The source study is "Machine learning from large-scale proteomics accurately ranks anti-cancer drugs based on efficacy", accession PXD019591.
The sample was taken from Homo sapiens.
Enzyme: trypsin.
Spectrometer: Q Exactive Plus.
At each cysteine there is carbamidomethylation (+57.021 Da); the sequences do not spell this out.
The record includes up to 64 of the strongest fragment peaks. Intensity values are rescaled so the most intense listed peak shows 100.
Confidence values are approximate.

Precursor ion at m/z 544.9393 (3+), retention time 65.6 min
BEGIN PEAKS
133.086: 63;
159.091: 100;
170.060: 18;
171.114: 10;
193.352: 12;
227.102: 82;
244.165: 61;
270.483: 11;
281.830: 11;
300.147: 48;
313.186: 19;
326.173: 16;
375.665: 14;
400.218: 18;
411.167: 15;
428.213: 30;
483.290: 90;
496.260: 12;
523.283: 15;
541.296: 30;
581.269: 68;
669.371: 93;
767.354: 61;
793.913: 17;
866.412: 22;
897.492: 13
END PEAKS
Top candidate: IGELGAPEVWGLS(ph)PK
Conf.: almost certain, 99%
Not ruled out: none close
Elemental formula: C72H114N17O24P; Explained intensity: 75%; Backbone bonds with an ion: 7 of 14; From protein: NF-kappa-B-activating protein (NKAP, Q8N5F7); Protein positions: 137-151
Labelled peaks: 244.165 -> y2; 411.167 -> y3; 581.269 -> y5; 767.354 -> y6; 866.412 -> y7; 171.114 -> b2; 541.296 -> b6; 313.186 -> y3-H3PO4; 483.290 -> y5-H3PO4; 669.371 -> y6-H3PO4; 375.665 -> y6-NH3²⁺; 897.492 -> y8-H3PO4; 523.283 -> b6-H2O; 227.102 -> int(PE); 326.173 -> int(PEV); 159.091 -> immonium W